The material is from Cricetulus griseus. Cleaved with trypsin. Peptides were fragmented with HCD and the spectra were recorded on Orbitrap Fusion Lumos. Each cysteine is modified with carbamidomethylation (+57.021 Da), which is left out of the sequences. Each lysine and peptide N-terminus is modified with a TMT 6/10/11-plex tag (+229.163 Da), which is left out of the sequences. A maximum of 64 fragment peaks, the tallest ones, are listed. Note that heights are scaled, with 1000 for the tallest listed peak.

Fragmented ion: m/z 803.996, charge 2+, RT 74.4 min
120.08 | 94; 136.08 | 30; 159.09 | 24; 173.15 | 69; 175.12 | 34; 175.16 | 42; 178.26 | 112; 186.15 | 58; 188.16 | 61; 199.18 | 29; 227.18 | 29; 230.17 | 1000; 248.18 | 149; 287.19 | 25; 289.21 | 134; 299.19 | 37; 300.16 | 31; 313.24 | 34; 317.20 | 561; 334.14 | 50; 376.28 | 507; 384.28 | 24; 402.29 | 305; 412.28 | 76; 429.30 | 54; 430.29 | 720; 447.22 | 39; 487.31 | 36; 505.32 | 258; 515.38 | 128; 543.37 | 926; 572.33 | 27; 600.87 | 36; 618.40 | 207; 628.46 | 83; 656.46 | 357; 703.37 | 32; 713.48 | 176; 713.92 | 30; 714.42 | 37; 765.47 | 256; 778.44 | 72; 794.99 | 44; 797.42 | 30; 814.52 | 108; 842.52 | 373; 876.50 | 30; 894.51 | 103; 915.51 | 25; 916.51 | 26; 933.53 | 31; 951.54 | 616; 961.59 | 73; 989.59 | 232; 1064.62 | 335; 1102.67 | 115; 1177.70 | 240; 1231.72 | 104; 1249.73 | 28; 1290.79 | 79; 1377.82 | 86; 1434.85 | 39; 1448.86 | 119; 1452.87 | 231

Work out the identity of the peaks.
376.28 y1 +K, 505.32 y2 +E, 618.40 y3 +L, 765.47 y4 +F, 894.51 y5 +E, 951.54 y6 +G, 1064.62 y7 +I, 1177.70 y8 +L, 1290.79 y9 +I, 317.20 b1 +S, 430.29 b2 +I, 543.37 b3 +L, 656.46 b4 +I, 713.48 b5 +G, 842.52 b6 +E, 989.59 b7 +F, 1102.67 b8 +L, 1231.72 b9 +E, 487.31 y2-H2O, 876.50 y5-H2O, 933.53 y6-H2O, 412.28 b2-H2O, 289.21 a1, 402.29 a2, 515.38 a3, 628.46 a4, 814.52 a6, 961.59 a7, 794.99 precursor-H2O^2, 199.18 int IL-CO, 227.18 int IL, 300.16 int IGE, 334.14 int GEF, 447.22 int IGEF, 120.08 imm(F), 230.17 intact tag

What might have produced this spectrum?
SILIGEFLEK (confidence 99%)